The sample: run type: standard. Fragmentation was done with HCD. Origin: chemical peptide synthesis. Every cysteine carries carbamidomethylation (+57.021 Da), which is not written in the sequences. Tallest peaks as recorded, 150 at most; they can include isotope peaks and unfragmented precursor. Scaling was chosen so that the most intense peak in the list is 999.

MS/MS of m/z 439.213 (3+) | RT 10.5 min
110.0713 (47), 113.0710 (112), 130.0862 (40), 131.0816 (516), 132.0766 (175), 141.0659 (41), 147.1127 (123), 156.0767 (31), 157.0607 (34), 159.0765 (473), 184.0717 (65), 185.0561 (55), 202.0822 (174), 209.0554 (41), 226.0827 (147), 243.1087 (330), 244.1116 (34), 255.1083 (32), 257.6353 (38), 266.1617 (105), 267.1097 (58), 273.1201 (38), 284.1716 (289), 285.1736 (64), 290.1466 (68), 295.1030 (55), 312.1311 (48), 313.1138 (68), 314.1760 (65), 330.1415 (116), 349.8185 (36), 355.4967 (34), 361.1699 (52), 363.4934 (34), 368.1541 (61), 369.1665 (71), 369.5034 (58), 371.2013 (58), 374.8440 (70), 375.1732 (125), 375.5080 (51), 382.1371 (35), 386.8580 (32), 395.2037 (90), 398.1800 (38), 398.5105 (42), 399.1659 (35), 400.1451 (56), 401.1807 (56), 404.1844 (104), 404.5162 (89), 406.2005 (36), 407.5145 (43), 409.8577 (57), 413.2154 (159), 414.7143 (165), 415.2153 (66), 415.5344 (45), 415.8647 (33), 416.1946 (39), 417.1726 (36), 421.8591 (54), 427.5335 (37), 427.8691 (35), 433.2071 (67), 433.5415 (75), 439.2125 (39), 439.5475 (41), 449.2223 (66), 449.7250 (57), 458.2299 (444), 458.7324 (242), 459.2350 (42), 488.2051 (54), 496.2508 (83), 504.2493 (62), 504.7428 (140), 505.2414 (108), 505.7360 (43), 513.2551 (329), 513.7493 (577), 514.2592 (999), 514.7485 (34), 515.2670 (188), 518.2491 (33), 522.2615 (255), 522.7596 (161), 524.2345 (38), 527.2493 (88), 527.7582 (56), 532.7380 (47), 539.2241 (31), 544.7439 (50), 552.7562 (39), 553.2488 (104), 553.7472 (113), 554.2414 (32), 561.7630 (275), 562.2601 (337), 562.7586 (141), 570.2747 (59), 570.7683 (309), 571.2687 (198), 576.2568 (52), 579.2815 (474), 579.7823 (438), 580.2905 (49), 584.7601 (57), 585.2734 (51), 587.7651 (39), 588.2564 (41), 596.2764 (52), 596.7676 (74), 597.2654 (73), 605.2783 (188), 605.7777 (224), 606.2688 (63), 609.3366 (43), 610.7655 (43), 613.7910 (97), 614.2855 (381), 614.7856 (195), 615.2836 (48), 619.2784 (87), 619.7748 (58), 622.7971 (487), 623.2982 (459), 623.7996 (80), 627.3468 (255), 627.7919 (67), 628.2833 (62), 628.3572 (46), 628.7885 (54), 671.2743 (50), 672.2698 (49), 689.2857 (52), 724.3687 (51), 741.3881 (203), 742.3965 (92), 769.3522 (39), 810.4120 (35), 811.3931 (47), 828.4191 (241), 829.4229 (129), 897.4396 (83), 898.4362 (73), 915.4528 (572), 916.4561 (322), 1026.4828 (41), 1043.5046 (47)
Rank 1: ASNQSSNLTEHK
Confidence: 0.99
Runners-up: none
Calculated monoisotopic mass: 1314.6164 Da; Bonds covered: 11 of 11; Neutral mass: 1314.617 Da; Order taken from the database: none
Assignments:
110.07	H immonium
130.09	y1-NH3+
131.08	a2+
141.07	b2-H2O+
147.11	y1+
159.08	b2+
184.07	int(SN-H2O)
202.08	int(SN)
243.11	int(NQ)
244.11	int(NQ) isotope
255.11	b3-H2O+
257.64	y4++
266.16	y2-H2O+
267.11	int(EH)
273.12	b3+
284.17	y2+
285.17	y2+ isotope
312.13	int(SNQ-H2O)
314.18	y5++
330.14	int(SNQ)
368.15	int(TEH)
371.20	y6++
395.20	y3-H2O+
401.18	b4+
406.20	y7-NH3++
413.22	y3+
414.71	y7++
415.22	y7++ isotope
415.53	y11+++
415.86	y11+++ isotope
417.17	int(SNQS)
433.21	precursor-H2O+++
433.54	precursor-NH3+++
439.21	precursor+++
439.55	precursor+++ isotope
449.22	y8-H2O++
449.73	y8-H2O++ isotope
458.23	y8++
458.73	y8++ isotope
459.24	y8++ 2nd isotope
488.21	b5+
496.25	y4-H2O+
513.26	y9-H2O++
513.75	y9-NH3++
514.26	y4+
515.27	y4+ isotope
522.26	y9++
522.76	y9++ isotope
570.27	y10-H2O++
570.77	y10-NH3++
571.27	y10-NH3++ isotope
576.26	b11-H2O++
579.28	y10++
579.78	y10++ isotope
609.34	y5-H2O+
613.79	y11-H2O++
614.29	y11-NH3++
614.79	y11-NH3++ isotope
615.28	y11-NH3++ 2nd isotope
622.80	y11++
623.30	y11++ isotope
623.80	y11++ 2nd isotope
627.35	y5+
671.27	b7-H2O+
689.29	b7+
724.37	y6-NH3+
741.39	y6+
742.40	y6+ isotope
810.41	y7-H2O+
811.39	y7-NH3+
828.42	y7+
829.42	y7+ isotope
897.44	y8-H2O+
898.44	y8-H2O+ isotope
915.45	y8+
916.46	y8+ isotope
1026.48	y9-NH3+
1043.50	y9+